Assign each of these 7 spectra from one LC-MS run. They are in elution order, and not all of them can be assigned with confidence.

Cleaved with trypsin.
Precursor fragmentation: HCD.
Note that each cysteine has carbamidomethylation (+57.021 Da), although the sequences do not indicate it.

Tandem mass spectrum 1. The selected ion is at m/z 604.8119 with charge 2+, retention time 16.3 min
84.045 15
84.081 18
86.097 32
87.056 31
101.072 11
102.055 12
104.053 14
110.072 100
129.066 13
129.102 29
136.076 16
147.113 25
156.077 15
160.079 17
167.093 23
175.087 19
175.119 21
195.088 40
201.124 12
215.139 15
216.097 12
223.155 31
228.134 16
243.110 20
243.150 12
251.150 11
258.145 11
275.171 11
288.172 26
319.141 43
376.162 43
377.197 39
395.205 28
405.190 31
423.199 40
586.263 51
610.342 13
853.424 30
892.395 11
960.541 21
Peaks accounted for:
imm E-H2O 84.045
imm L/I 86.097
imm N 87.056
a2+ 101.072
imm E 102.055
imm H 110.072
b2+ 129.066
y1+ 175.119
b3+ 243.110
y5+ 610.342
y7+ 853.424
Proposed sequence: GANINEGHLQR (0.65)

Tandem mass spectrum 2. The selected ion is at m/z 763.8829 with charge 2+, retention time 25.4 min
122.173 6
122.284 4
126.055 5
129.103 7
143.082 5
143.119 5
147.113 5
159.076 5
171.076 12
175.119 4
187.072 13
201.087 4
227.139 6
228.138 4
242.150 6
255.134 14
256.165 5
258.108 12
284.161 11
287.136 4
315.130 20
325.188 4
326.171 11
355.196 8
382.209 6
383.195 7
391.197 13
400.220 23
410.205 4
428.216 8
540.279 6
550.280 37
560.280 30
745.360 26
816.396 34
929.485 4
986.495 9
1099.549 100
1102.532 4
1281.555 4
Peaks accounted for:
int. P(+15.99)G-CO 143.082
a2+ 159.076
int. P(+15.99)G 171.076
y1+ 175.119
b2+ 187.072
int. EA 201.087
int. LP(+15.99) 227.139
int. AGL 242.150
b3+ 258.108
int. GLP(+15.99) 284.161
a4+ 287.136
b4+ 315.130
int. AGLP(+15.99) 355.196
a5+ 400.220
b5-H2O+ 410.205
b5+ 428.216
int. P(+15.99)GIAGQ 540.279
y12++ 550.280
y6+ 560.280
y8+ 745.360
y9+ 816.396
y10+ 929.485
y11+ 986.495
y12+ 1099.549
Proposed sequence: GEAGLP(+15.99)GIAGQP(+15.99)GSGAR (0.75)

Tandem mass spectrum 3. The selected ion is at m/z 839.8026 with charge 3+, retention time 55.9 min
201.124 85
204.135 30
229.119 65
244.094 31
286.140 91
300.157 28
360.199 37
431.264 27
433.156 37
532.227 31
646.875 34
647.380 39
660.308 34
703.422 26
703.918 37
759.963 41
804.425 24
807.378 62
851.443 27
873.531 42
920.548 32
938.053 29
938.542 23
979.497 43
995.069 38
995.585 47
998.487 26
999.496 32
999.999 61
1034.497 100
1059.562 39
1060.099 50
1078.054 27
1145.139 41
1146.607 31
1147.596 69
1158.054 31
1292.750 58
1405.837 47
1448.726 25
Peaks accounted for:
a2+ 201.124
y2+ 204.135
b2+ 229.119
b3+ 286.140
int. EGL 300.157
y4+ 431.264
y12++ 646.875
y12++ 13C 647.380
y13++ 703.422
y13++ 13C 703.918
y14++ 759.963
y16++ 873.531
y17++ 938.053
y18++ 995.069
b9+ 998.487
b9+ 13C 999.496
y12+ 1292.750
y13+ 1405.837
Proposed sequence: VEGLENENLLIGSHLRPTINIGK as its M+1 isotope (0.90)

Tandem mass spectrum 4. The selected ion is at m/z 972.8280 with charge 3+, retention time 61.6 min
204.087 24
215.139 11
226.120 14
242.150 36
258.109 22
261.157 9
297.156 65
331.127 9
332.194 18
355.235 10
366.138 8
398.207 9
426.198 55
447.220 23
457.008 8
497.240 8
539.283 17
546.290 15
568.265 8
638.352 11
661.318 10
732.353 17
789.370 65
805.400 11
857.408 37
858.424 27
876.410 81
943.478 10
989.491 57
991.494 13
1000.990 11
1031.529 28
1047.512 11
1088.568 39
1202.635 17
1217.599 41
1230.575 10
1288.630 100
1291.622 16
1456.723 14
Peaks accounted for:
b2+ 242.150
int. QE 258.109
y2+ 261.157
int. PAQ 297.156
int. SGAD 331.127
y3+ 332.194
b3+ 355.235
int. PAQE 426.198
y4+ 447.220
int. PAQEL 539.283
y5+ 546.290
int. PAQELV 638.352
y6+ 661.318
y7+ 732.353
y8+ 789.370
y16-NH3++ 805.400
b16++ 857.408
y9+ 876.410
b8-NH3+ 943.478
y10+ 989.491
b9+ 1031.529
b10+ 1088.568
b11+ 1217.599
b12+ 1288.630
b14+ 1456.723
Proposed sequence: LQIFASHYAGEAPAQELVLSGADVDANK as its M+2 isotope (0.99)

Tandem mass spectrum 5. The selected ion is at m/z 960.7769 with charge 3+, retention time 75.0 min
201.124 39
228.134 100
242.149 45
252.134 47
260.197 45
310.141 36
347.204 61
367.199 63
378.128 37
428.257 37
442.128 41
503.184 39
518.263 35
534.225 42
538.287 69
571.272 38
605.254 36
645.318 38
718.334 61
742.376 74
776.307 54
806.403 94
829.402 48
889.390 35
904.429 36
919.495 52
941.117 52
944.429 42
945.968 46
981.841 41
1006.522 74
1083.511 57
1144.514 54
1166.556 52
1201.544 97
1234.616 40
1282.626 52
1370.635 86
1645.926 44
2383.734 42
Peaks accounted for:
int. GVA 228.134
y2+ 260.197
int. FDD 378.128
y4+ 538.287
b7+ 718.334
y6+ 742.376
y7+ 829.402
y10+ 1144.514
y11+ 1201.544
Proposed sequence: IFDDGVALPTAFEDDAGSNNSGFYDLK as its M+2 isotope (0.90)

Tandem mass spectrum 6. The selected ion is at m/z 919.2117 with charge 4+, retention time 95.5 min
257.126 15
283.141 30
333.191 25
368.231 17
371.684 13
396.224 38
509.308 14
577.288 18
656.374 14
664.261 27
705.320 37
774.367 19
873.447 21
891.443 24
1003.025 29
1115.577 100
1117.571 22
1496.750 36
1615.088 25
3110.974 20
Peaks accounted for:
b3+ 257.126
int. PQG 283.141
y2+ 333.191
int. GIPQ 396.224
int. PQGLI 509.308
y6+ 705.320
b8-H2O+ 774.367
b9+ 891.443
y18++ 1003.025
y10+ 1115.577
y13+ 1496.750
Proposed sequence: AGQFVSMAVPSDGSYGIPQGLIFSFPVTIEGGEWK as its M+2 isotope (0.60)

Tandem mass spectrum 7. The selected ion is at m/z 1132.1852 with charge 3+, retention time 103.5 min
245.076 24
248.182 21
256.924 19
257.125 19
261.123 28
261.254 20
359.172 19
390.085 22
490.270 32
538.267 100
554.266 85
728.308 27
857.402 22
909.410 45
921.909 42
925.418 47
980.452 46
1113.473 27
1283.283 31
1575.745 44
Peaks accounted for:
b2+ 261.123
y4+ 538.267
y8+ 909.410
y9+ 980.452
b9+ 1113.473
Proposed sequence: YPM(+15.99)DQEFSVDNLQQFVDEVLAGNAEPYMK as its M+1 isotope (0.55)